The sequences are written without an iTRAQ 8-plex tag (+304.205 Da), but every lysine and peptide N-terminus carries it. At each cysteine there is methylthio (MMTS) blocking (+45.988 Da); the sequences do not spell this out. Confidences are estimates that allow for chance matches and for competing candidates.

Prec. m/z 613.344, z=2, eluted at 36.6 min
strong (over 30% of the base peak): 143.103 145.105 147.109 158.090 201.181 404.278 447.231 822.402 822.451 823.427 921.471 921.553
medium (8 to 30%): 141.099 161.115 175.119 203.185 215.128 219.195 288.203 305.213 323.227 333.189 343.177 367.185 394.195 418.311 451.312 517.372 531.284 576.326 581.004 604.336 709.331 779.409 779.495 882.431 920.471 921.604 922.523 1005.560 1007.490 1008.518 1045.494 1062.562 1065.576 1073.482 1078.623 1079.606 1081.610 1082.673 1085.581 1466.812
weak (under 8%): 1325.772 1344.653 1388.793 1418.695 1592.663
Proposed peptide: VLFDNTGR, highly likely
Elemental formula: C47[13C]7H88N15[15N]O16 | Intensity explained: 30% | Bonds covered: 5 of 7 | Measured neutral mass: 1224.673 Da | Order taken from the database: F3-D4, T6-G7
Peak identities:
175.119 y1
333.189 y3
447.231 y4
709.331 y6
822.402 y7
404.278 b1
517.372 b2
158.090 y1-NH3
604.336 precursor-H2O++
305.213 tag ion

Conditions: Species of origin: Homo sapiens. Digested with trypsin. The data come from TripleTOF 5600.